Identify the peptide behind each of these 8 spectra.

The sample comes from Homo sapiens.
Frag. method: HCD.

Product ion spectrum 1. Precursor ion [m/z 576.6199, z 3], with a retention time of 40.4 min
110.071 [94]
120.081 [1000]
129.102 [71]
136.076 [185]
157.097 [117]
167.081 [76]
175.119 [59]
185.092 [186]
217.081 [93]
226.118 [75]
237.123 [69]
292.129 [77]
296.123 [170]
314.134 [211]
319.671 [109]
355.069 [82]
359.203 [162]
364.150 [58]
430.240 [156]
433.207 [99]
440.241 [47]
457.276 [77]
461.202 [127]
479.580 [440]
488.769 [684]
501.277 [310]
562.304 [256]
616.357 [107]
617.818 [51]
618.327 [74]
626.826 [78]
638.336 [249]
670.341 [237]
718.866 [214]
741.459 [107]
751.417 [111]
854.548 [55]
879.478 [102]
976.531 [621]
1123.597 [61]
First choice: SGFPSEFPGALHAAPSR
Confidence: 99%
Peak annotations:
120.081: imm F
488.769: y10(2+)
976.531: y10
479.580: y14(3+)
501.277: y5
562.304: y11(2+)
638.336: y6
670.341: y13(2+)
718.866: y14(2+)
314.134: internal-PSE
185.092: internal-PS
296.123: internal-PSE-H2O
359.203: y3
430.240: y4
461.202: internal-FPSE
157.097: internal-PS-CO
751.417: y7
319.671: y6(2+)
879.478: y9
110.071: imm H
217.081: internal-SE
626.826: y12(2+)
292.129: b3
167.081: internal-PS-H2O
226.118: internal-PGA
1123.597: y11
175.119: y1
364.150: internal-SEF
617.818: y12-H2O(2+)
440.241: y9(2+)

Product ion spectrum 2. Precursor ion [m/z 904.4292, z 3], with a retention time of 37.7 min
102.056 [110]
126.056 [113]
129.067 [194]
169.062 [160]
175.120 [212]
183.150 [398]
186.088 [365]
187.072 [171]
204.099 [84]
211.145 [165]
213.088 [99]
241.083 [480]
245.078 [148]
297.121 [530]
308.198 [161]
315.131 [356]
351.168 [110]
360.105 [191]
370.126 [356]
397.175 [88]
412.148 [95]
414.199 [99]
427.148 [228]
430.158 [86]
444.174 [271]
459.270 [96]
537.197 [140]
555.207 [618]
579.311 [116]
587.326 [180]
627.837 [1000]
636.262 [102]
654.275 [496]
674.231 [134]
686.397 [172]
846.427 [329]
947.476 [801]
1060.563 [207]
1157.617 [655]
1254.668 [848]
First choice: QEEGQVEGQDEDIPPITC[+57.0215]VQNGLR
Confidence: 90%
Peak annotations:
627.837: y11(2+)
1254.668: y11
947.476: y8
1157.617: y10
555.207: b5-NH3
297.121: internal-EGQ-H2O
654.275: b6-NH3
241.083: b2-NH3
183.150: internal-IP-CO
186.088: internal-GQ
315.131: internal-EGQ
370.126: b3-NH3
846.427: y7
444.174: b4
427.148: b4-NH3
175.120: y1
1060.563: y9
360.105: internal-DED
587.326: y5
686.397: y6
187.072: internal-EG
211.145: internal-IP
308.198: internal-IPP
169.062: internal-EG-H2O
245.078: internal-DE
579.311: y10(2+)
102.056: imm E
414.199: internal-EGQV
459.270: y4
430.158: internal-EGQD

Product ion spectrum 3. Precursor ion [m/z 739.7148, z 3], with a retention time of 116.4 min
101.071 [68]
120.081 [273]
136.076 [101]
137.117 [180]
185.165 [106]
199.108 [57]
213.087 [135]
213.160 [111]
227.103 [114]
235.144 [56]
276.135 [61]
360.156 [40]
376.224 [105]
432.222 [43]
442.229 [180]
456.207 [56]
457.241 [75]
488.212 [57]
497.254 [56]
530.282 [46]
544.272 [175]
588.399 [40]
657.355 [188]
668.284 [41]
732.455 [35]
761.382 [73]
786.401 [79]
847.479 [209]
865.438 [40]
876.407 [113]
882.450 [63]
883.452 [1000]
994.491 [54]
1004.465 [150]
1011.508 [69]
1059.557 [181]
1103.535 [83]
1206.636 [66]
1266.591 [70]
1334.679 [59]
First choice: [+42.0106]-GLQNQRVLYVQDSLEGEAR
Confidence: 90%
Peak annotations:
1059.557: y18(2+)
1004.465: y9
876.407: y8
136.076: imm Y
1103.535: y10
761.382: y7
1266.591: y11
101.071: imm Q
994.491: y17-NH3(2+)
432.222: y4

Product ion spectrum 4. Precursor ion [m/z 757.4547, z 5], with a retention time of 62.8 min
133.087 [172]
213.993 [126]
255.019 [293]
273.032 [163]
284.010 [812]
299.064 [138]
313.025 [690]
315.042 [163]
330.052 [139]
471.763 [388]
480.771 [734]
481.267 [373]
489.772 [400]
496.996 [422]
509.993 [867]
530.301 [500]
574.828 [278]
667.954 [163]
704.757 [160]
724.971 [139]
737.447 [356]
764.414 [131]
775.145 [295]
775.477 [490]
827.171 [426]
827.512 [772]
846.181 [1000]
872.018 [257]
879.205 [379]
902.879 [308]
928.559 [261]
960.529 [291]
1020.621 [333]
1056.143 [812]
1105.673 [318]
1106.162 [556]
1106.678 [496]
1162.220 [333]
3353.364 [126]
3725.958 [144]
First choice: QAHVLGGTLTVAVGGVLVAALLVFTVALLVRGRGAGNGR
Confidence: 90%
Peak annotations:
846.181: y26(3+)
1056.143: y21(2+)
827.512: y25(3+) iso1
480.771: b10-H2O(2+)
530.301: b11-H2O(2+)
775.477: y23(3+) iso1
827.171: y25(3+)
489.772: b10(2+)
879.205: y27(3+)
481.267: b10-NH3(2+)
737.447: y22(3+)
1020.621: y20(2+)
1162.220: y23(2+)
1105.673: y22(2+)
902.879: y28(3+)
775.145: y23(3+)
960.529: b10-H2O
574.828: b12(2+)
928.559: y18(2+)
872.018: y17(2+)
764.414: b8

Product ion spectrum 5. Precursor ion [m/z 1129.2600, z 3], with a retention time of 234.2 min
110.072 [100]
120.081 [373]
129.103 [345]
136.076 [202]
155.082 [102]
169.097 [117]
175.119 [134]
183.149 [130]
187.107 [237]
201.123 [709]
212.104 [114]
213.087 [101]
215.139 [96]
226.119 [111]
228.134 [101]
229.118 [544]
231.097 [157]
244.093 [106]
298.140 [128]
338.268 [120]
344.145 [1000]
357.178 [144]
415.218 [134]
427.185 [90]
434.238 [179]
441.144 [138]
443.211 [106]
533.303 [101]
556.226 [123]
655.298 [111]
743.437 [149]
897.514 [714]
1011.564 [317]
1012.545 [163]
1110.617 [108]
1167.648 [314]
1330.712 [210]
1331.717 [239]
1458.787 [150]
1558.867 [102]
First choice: DLDVTELTNEDLLDQLVKYGVNPGPIVGTTR with an M+1 precursor
Confidence: 90%
Peak annotations:
344.145: b3
897.514: y9
201.123: a2
229.118: b2
1011.564: y10
1167.648: y12
1331.717: y13 iso1
1330.712: y13
136.076: imm Y
434.238: y4
231.097: internal-TE
743.437: y7
357.178: internal-LDQ
415.218: a4
175.119: y1
212.104: internal-NP
655.298: b6-H2O
1110.617: y11
244.093: internal-NE
443.211: b4
155.082: internal-PG
213.087: internal-TE-H2O
533.303: y5
215.139: internal-LT

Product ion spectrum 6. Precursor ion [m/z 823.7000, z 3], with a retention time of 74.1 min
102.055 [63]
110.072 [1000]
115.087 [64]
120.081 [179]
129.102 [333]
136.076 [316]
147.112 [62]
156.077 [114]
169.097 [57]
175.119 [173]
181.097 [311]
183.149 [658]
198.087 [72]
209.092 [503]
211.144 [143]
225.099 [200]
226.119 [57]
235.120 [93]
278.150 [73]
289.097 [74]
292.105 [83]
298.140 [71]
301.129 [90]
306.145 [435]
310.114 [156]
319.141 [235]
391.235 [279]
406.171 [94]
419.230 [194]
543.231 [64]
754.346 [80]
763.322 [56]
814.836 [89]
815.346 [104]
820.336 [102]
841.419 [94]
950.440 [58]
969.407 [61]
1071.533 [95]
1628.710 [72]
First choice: [-17.0265]-QPPLLGDHPAEYGGPHGGYHSHY
Confidence: 90%
Peak annotations:
110.072: imm H
183.149: internal-PL-CO
209.092: b2
306.145: b3
136.076: imm Y
181.097: a2
391.235: a4
319.141: y2
225.099: internal-HS
419.230: b4
310.114: internal-GDH
211.144: internal-PL
820.336: y7
841.419: b8
406.171: y3
235.120: internal-HP
301.129: y2-H2O
754.346: y21(3+)
278.150: a3
298.140: internal-PAE
543.231: y4
102.055: imm E
969.407: y18(2+)
169.097: internal-PA
763.322: y6

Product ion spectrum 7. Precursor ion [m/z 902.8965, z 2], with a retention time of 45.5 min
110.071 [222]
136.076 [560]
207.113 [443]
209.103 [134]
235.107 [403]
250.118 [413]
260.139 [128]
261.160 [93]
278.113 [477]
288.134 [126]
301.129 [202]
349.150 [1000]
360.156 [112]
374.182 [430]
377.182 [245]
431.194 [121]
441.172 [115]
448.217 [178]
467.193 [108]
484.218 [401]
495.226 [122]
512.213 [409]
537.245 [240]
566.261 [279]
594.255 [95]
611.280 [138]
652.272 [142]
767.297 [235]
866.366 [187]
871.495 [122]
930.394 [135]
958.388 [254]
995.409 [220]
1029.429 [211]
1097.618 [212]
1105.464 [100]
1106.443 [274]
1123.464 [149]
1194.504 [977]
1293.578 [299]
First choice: AYNYVAQEVDDYHAF
Confidence: 99%
Peak annotations:
349.150: b3
1194.504: y10
136.076: imm Y
278.113: internal-YN
207.113: a2
374.182: y3
250.118: internal-YN-CO
512.213: b4
235.107: b2
484.218: a4
1293.578: y11
1106.443: y9-NH3
377.182: internal-NYV
537.245: y4
767.297: y6
110.071: imm H
995.409: y8
301.129: internal-YH
866.366: y7
448.217: internal-NYVA
1123.464: y9
652.272: y5
611.280: b5
209.103: internal-HA
1105.464: y9-H2O
594.255: b5-NH3

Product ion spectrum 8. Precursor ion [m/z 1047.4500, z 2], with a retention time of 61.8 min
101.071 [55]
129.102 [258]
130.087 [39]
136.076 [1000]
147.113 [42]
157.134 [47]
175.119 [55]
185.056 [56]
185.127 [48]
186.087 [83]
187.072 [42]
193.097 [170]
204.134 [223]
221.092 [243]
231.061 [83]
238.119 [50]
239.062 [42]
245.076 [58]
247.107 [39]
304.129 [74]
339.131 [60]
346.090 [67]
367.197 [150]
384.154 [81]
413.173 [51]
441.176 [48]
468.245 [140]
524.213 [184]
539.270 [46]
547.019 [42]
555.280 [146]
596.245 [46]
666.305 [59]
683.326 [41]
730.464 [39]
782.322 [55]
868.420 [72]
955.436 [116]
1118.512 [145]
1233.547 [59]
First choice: YGYGQGYADYSGQQSTYGK with an M+1 precursor
Confidence: 90%
Peak annotations:
136.076: imm Y
129.102: y1-H2O
221.092: b2
204.134: y2
193.097: a2
367.197: y3
555.280: y5
1118.512: y10
468.245: y4
186.087: internal-GQ
384.154: b3
868.420: y8
1233.547: y11
666.305: y6-NH3
101.071: imm Q
441.176: b4
147.113: y1
187.072: internal-AD
130.087: y1-NH3